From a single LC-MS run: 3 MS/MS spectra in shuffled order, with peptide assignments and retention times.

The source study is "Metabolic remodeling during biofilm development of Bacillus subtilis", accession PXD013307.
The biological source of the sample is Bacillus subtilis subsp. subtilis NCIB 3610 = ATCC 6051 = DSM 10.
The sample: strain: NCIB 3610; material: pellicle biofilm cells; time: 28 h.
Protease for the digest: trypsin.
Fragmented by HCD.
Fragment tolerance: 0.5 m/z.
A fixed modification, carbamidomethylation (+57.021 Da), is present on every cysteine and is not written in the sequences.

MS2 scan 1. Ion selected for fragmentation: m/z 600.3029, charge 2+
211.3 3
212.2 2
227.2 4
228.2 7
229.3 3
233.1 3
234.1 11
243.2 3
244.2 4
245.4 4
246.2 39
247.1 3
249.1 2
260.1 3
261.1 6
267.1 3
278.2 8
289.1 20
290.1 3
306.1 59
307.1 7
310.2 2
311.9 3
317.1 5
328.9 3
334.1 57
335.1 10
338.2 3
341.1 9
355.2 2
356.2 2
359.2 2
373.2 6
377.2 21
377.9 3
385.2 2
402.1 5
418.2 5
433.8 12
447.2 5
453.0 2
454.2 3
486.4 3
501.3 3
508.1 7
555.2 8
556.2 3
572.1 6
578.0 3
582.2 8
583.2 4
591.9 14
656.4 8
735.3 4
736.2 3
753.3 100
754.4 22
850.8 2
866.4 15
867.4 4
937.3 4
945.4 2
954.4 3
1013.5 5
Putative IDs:
* WFIPTHGDAR (confidence 99%)
Interpreted peaks:
246.2	y2
306.1	a2
334.1	b2
377.2	y7++
418.2	y4
433.8	y8++
447.2	b3
555.2	y5
556.2	y5 13C
656.4	y6
735.3	y7-H2O
753.3	y7
754.4	y7 13C
866.4	y8
867.4	y8 13C
954.4	b8
1013.5	y9
RT: 56.3 min

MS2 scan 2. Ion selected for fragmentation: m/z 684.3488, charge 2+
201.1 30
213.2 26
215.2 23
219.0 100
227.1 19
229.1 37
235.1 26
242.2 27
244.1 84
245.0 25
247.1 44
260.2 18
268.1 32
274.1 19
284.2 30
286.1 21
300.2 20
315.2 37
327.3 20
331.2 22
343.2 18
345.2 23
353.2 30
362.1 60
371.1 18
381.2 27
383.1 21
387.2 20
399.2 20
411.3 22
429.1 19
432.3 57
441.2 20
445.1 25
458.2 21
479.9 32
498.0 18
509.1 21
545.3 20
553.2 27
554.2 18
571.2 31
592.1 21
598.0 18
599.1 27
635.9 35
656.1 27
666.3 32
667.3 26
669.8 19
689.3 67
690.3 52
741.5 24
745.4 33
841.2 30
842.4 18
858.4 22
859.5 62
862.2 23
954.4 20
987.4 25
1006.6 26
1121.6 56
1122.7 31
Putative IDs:
* DMDFNSLITALK (confidence 99%)
Interpreted peaks:
219.0	a2
229.1	b2-H2O
242.2	y2-H2O
247.1	b2
260.2	y2
331.2	y3
362.1	b3
432.3	y4
509.1	b4
545.3	y5
745.4	y7
859.5	y8
1006.6	y9
1121.6	y10
1122.7	y10 13C
RT: 59.2 min

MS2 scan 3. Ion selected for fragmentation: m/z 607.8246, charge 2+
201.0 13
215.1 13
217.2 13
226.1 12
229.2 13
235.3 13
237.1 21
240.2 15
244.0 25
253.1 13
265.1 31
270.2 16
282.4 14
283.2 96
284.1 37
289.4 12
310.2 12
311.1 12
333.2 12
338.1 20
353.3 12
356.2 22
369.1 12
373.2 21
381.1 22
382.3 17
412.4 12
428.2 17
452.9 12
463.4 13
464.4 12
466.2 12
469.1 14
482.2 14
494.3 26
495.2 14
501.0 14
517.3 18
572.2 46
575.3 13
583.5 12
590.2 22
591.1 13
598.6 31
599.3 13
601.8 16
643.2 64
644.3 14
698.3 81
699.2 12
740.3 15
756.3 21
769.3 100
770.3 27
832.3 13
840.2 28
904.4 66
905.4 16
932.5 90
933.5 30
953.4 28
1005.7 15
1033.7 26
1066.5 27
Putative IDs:
* IRVITDAYTY (confidence 99%)
Interpreted peaks:
253.1	b2-NH3
270.2	b2
283.2	y2
369.1	b3
428.2	y3-H2O
482.2	b4
517.3	y4
583.5	b5
598.6	precursor-H2O++
698.3	b6
699.2	b6 13C
769.3	b7
770.3	b7 13C
932.5	b8
933.5	b8 13C
1033.7	b9
RT: 37.1 min